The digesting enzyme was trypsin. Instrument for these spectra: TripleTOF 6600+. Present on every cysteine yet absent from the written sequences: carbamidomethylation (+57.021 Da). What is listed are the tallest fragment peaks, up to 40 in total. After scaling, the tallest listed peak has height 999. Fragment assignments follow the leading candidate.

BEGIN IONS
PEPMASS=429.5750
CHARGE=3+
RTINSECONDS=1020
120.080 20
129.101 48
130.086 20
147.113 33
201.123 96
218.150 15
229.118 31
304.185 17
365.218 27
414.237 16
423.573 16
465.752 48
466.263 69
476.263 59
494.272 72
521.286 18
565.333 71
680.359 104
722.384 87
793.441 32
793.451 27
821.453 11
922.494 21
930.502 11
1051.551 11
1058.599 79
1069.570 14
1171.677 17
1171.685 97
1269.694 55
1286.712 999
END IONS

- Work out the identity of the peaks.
  147.113,y1
218.150,y2
365.218,y3
466.263,y4
565.333,y5
680.359,y6
793.441,y7
930.502,y8
465.752,y8^2
1058.599,y9
1171.685,y10
229.118,b2
494.272,b4
304.185,b5^2
722.384,b6
821.453,b7
922.494,b8
1069.570,b9
129.101,y1-18
130.086,y1-17
521.286,y9-17^2
476.263,b4-18
1051.551,b9-18
201.123,a2
793.451,a7
423.573,prec-18^3
1286.712,prec
120.080,F immonium

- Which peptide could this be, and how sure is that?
  DLKHIDVTFAK
Match probability: 0.99

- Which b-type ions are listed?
  b2, b4, b5, b6, b7, b8 and b9.